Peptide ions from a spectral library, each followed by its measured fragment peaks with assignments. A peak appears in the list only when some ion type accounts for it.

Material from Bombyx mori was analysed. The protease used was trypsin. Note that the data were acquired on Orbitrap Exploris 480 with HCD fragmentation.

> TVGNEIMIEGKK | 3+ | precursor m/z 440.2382
pk 147.1131 18 "y1"
pk 172.0719 24 "internal GN"
pk 173.1287 100 "a2"
pk 183.1131 4 "b2-H2O"
pk 186.1241 15 "internal GK"
pk 201.1236 14 "b2"
pk 215.1393 5 "internal EI-CO"
pk 216.0981 12 "internal NE-CO"
pk 217.1368 10 "internal IM-CO"
pk 226.0831 7 "internal NE-H2O"
pk 243.1340 5 "internal EI"
pk 244.0930 12 "internal NE"
pk 245.1320 7 "internal IM"
pk 275.2083 4 "y2"
pk 297.1554 4 "internal EGK-H2O"
pk 301.1145 24 "internal GNE"
pk 315.1670 6 "internal EGK"
pk 332.2296 17 "y3"
pk 374.1729 4 "internal EIM"
pk 414.1973 3 "internal GNEI"
pk 443.2617 7 "y4-H2O"
pk 461.2735 21 "y4"
pk 483.2227 4 "b5-H2O"
pk 501.2299 8 "b5"
pk 551.2817 3 "y10-NH3++"
pk 574.3567 22 "y5"
pk 705.3976 40 "y6"
pk 818.4831 15 "y7"
pk 947.5228 7 "y8"
Chance of being right: 0.99

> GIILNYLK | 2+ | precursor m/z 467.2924
pk 129.1026 20 "y1-H2O"
pk 130.0860 15 "y1-NH3"
pk 143.1181 100 "a2"
pk 147.1125 23 "y1"
pk 171.1128 31 "b2"
pk 260.1970 10 "y2"
pk 341.2200 4 "internal ILN"
pk 391.1980 9 "internal LNY"
pk 537.3017 8 "y4"
pk 650.3917 11 "y5"
pk 763.4781 11 "y6"
Chance of being right: 0.98

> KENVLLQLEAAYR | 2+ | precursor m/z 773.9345
pk 175.1193 27 "y1"
pk 186.1236 8 "internal NV-CO"
pk 214.1187 8 "internal NV"
pk 230.1502 4 "a2"
pk 240.1346 27 "b2-H2O"
pk 244.0942 10 "internal EN"
pk 258.1450 14 "b2"
pk 321.1579 4 "y2-NH3"
pk 327.2049 7 "internal NVL"
pk 338.1823 5 "y2"
pk 343.1617 11 "internal ENV"
pk 354.1768 5 "b3-H2O"
pk 355.1628 13 "b3-NH3"
pk 372.1889 9 "b3"
pk 409.2192 7 "y3"
pk 454.2287 15 "b4-NH3"
pk 456.2445 5 "internal ENVL"
pk 480.2575 22 "y4"
pk 556.3475 16 "a5"
pk 567.3129 9 "b5-NH3"
pk 584.3427 17 "b5"
pk 609.3011 17 "y5"
pk 669.4277 4 "a6"
pk 697.4294 12 "b6"
pk 722.3848 32 "y6"
pk 765.4233 10 "parent-NH3++"
pk 825.4890 5 "b7"
pk 832.4395 6 "y7-H2O"
pk 850.4424 64 "y7"
pk 963.5276 97 "y8"
pk 1076.6116 100 "y9"
pk 1175.6770 26 "y10"
pk 1289.7258 47 "y11"
pk 1418.7693 36 "y12"
Chance of being right: 0.99

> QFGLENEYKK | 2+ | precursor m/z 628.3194
pk 136.0759 71 "imm Y"
pk 147.1131 93 "y1"
pk 248.1391 66 "a2"
pk 259.1076 39 "b2-NH3"
pk 275.2082 49 "y2"
pk 276.1341 26 "b2"
pk 373.1343 17 "internal ENE"
pk 438.2702 39 "y3"
pk 619.3152 63 "parent-H2O++"
pk 619.8121 68 "parent-NH3++"
pk 671.3196 16 "b6-H2O"
pk 681.3565 46 "y5"
pk 792.3870 27 "y6-H2O"
pk 793.3790 18 "y6-NH3"
pk 800.3545 39 "b7-H2O"
pk 801.3459 22 "b7-NH3"
pk 810.3990 79 "y6"
pk 923.4780 17 "y7"
pk 980.5056 100 "y8"
pk 1127.5721 16 "y9"
Chance of being right: 0.99

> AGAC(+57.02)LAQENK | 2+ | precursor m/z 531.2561
pk 129.0660 39 "b2"
pk 129.1024 100 "y1-H2O"
pk 130.0864 26 "y1-NH3"
pk 133.0430 34 "imm C(cam)"
pk 147.1130 47 "y1"
pk 200.1029 20 "b3"
pk 243.1449 9 "y2-H2O"
pk 244.1301 10 "y2-NH3"
pk 261.1559 24 "y2"
pk 289.0960 14 "internal GAC(+57.02)"
pk 332.1398 8 "a4"
pk 345.1607 8 "internal AC(+57.02)L"
pk 360.1331 7 "b4"
pk 372.1892 11 "y3-H2O"
pk 390.2010 15 "y3"
pk 431.7081 15 "y7++"
pk 473.2203 8 "b5"
pk 501.2346 16 "y4-NH3"
pk 518.2598 13 "y4"
pk 572.2713 8 "y5-NH3"
pk 589.2941 61 "y5"
pk 702.3806 48 "y6"
pk 862.4129 21 "y7"
Chance of being right: 0.99